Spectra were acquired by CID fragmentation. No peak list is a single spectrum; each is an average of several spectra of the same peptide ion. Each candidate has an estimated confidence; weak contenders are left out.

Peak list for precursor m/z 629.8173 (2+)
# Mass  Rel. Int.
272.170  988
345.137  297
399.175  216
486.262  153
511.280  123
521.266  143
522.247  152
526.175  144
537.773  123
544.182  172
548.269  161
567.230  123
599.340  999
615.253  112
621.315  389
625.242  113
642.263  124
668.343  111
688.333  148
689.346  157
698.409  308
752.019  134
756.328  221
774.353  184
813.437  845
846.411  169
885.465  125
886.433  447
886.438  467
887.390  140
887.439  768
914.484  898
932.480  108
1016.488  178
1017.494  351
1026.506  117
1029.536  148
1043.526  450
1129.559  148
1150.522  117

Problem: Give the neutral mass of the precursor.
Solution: Computed: 1257.620 Da. Method: (m/z − 1.00728) × 2.

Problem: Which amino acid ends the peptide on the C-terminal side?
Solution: Arginine, symbol R.

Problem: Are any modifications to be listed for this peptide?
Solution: Negative.

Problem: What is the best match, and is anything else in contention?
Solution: TNETDVIVDPR - 99%

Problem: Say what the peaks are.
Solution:
ion	m/z
y5	599.340
y2	272.170
y8	914.484
y7	813.437
y9	1043.526
y6	698.409
b3	345.137
b7-NH3	756.328
b5-NH3	544.182
y4	486.262
b6-H2O	642.263
y9-NH3	1026.506

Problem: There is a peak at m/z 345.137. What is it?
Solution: At m/z 345.137: b3, corresponding to the first 3 residues (TNE), charge 1+.

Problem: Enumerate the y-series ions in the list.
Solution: y2, y4, y5, y6, y7, y8 and y9.

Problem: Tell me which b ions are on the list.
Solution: b3.